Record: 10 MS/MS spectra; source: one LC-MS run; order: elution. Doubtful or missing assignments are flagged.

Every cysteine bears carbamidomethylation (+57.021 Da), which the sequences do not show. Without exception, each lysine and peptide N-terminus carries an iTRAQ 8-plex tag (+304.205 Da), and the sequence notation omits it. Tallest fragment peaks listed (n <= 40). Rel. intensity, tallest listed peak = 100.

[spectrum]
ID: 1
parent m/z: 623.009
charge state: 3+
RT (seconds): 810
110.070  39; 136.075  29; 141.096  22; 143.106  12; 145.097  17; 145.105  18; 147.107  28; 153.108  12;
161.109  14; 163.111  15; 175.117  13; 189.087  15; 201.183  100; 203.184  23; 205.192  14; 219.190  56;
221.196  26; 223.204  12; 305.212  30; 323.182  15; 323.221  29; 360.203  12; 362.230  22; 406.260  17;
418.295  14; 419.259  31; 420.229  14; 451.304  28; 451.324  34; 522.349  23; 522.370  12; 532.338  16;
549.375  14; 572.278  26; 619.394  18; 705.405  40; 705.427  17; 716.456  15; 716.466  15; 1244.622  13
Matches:
1) TLADMPPDEAAK: probable
Theoretical neutral mass: 1866.0018 Da | Bond coverage: 4 of 11 | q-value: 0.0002 | Protein: Obg-like ATPase 1 (Ahy_B04g069871, A0A444ZDX5) | Taxon: Arachis hypogaea | Precursor neutral mass: 1866.005 Da
Assigned peaks:
- tag ion, 305.212
- b1, 406.260
- y1, 451.324
- y2, 522.349
- b4, 705.405

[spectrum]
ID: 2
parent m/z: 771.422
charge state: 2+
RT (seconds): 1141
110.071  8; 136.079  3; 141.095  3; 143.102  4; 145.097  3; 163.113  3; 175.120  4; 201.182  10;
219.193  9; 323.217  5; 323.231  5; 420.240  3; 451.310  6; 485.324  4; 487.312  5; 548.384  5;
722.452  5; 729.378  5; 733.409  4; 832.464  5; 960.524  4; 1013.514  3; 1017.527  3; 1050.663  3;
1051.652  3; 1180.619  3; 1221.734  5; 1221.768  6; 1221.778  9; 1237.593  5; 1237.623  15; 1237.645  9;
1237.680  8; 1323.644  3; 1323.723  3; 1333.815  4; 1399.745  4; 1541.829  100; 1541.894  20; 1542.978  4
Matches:
1) GGYFIGNVSPAR: probable
Theoretical neutral mass: 1540.8305 Da | Bond coverage: 4 of 11 | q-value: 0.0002 | Precursor neutral mass: 1540.829 Da
Assigned peaks:
- y1, 175.120
- b4, 729.378
- y9, 960.524
- y11, 1180.619
- precursor, 1541.829

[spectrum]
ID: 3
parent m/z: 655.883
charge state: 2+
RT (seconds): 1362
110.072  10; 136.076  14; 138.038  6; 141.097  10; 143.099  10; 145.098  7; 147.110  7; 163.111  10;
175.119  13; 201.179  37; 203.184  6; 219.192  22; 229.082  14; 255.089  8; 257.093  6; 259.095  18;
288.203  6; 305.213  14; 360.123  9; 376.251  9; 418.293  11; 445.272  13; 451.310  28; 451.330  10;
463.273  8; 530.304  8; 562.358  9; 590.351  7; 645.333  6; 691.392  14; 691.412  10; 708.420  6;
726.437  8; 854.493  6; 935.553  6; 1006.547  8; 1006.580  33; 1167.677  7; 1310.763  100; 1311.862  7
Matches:
1) ASYIGQIVR: probable
Theoretical neutral mass: 1309.7661 Da | Bond coverage: 3 of 8 | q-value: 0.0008 | Precursor neutral mass: 1309.751 Da
Assigned peaks:
- immonium Y, 136.076
- y1, 175.119
- tag ion, 305.213
- b1, 376.251
- b2-H2O, 445.272
- b2, 463.273

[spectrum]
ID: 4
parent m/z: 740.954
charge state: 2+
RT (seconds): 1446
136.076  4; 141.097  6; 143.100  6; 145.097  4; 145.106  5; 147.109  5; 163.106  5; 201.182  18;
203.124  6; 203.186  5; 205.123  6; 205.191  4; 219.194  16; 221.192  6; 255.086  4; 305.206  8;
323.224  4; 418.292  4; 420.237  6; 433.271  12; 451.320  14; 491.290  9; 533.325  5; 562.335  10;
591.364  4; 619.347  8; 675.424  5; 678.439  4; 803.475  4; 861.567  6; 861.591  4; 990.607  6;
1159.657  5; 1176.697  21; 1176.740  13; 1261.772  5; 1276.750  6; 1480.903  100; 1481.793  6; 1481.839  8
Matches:
1) WALQNLK: probable
Theoretical neutral mass: 1479.9023 Da | Bond coverage: 5 of 6 | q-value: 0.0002 | Protein: UspA domain-containing protein (Ahy_B07g086394, A0A444Y9X0) | Taxon: Arachis hypogaea | Precursor neutral mass: 1479.893 Da
Assigned peaks:
- y1, 451.320
- b1, 491.290
- b2, 562.335
- b3, 675.424
- y3, 678.439
- b4, 803.475
- y6, 990.607

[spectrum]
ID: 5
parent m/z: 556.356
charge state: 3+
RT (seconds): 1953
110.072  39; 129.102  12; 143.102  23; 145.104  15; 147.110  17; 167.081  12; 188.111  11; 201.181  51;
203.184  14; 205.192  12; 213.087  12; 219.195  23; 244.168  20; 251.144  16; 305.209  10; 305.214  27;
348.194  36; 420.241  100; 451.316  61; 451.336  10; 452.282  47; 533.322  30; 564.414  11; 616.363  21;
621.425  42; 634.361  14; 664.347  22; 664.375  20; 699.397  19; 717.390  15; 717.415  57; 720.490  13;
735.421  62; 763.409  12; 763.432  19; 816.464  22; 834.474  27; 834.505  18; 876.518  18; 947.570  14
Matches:
1) DITTVLVGIK: secure
Theoretical neutral mass: 1666.0490 Da | Bond coverage: 8 of 9 | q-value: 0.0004 | Precursor neutral mass: 1666.046 Da
Assigned peaks:
- tag ion, 305.214
- b1, 420.241
- y1, 451.316
- b2, 533.322
- b3-H2O, 616.363
- y3, 621.425
- b3, 634.361
- b4-H2O, 717.415
- y4, 720.490
- b4, 735.421
- b5-H2O, 816.464
- b5, 834.474
- b6, 947.570

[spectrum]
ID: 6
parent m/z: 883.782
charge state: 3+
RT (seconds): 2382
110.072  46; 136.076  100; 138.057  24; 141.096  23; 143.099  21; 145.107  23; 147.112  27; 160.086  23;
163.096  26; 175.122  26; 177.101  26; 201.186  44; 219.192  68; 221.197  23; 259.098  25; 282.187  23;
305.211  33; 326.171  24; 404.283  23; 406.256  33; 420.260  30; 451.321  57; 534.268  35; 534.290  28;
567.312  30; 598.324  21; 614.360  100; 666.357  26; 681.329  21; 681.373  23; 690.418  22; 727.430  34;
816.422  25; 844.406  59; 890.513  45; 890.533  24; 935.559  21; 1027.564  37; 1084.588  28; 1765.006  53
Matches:
1) NDFYITGESYAGHYIPALASR: probable
Theoretical neutral mass: 2648.3178 Da | Bond coverage: 7 of 20 | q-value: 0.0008 | Precursor neutral mass: 2648.324 Da
Assigned peaks:
- immonium H, 110.072
- immonium Y, 136.076
- y1, 175.122
- tag ion, 305.211
- b2, 534.290
- y6, 614.360
- a4, 816.422
- b4, 844.406
- y8, 890.513
- y9, 1027.564
- y10, 1084.588

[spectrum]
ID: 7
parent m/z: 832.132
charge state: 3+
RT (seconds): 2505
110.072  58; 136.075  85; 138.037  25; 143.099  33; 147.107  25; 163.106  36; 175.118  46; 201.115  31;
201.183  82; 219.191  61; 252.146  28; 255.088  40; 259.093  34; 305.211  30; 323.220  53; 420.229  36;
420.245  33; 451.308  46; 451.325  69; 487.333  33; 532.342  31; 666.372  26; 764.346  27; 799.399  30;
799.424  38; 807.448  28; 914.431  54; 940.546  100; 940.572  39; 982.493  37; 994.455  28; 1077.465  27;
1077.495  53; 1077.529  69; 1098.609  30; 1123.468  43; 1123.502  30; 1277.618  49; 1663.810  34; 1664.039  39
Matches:
1) LSLSAQAQEVHGLNFSGK: uncertain
2) ILQAGMNNQNQNVGTRK: outside chance
Precursor neutral mass: 2493.374 Da
Assigned peaks, taking the likeliest candidate:
- immonium H, 110.072
- tag ion, 305.211
- y5-NH3 2+, 420.229
- y1, 451.325

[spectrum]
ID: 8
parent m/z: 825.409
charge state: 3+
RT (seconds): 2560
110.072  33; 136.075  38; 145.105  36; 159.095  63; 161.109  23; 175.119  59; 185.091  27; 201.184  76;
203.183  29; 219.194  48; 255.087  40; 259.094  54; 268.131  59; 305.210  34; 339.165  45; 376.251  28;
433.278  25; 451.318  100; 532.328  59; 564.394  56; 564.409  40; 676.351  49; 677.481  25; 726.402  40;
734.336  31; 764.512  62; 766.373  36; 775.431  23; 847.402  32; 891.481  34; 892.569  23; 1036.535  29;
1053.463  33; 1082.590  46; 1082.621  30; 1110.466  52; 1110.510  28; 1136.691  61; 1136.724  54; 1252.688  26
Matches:
1) QENVNFESFDILSDEEVR: probable
Theoretical neutral mass: 2473.1916 Da | Bond coverage: 7 of 17 | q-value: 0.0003 | Precursor neutral mass: 2473.205 Da
Assigned peaks:
- y1, 175.119
- b1, 433.278
- b3, 676.351
- y6, 734.336
- b4, 775.431
- y7, 847.402
- b6, 1036.535

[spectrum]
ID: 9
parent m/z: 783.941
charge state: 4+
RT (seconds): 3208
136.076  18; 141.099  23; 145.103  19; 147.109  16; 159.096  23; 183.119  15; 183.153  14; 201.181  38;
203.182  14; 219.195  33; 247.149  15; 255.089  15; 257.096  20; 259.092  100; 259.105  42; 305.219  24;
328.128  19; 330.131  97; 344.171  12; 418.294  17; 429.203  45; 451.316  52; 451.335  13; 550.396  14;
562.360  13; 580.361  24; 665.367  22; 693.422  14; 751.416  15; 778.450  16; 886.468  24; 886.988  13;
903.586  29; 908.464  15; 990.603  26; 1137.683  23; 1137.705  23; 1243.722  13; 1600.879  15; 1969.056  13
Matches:
1) VLLYQGQHDIQDGVVQVEAWVK: uncertain
Precursor neutral mass: 3131.735 Da
Assigned peaks:
- immonium Y, 136.076
- y1, 451.316
- y2, 550.396
- b13 2+, 886.468
- b8, 1243.722

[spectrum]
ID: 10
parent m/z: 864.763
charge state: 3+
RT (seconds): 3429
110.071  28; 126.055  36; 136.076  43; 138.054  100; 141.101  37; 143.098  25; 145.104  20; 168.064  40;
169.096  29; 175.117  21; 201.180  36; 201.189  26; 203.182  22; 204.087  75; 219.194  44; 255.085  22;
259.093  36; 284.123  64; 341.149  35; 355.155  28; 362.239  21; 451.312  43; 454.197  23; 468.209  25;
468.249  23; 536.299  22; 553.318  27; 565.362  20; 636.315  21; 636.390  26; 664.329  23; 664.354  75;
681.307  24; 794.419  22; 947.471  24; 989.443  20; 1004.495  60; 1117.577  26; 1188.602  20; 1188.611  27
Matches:
1) DYGDSFVSVEHFVLGFAQDR: uncertain
Precursor neutral mass: 2591.267 Da
Assigned peaks:
- immonium H, 110.071
- immonium Y, 136.076
- y1, 175.117
- y5, 636.315
- b6, 989.443

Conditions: Origin (species): Arachis hypogaea. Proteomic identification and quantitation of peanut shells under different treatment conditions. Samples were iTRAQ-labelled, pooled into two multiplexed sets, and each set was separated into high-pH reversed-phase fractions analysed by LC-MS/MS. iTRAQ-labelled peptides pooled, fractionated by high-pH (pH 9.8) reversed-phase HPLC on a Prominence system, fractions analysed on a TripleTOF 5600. Recorded for this sample: run type: fraction series; material: shell; extract: high-pH reversed-phase peptide fraction; itraq channels: mixed treatment conditions. Digestion enzyme: trypsin. The instrument used was TripleTOF 5600.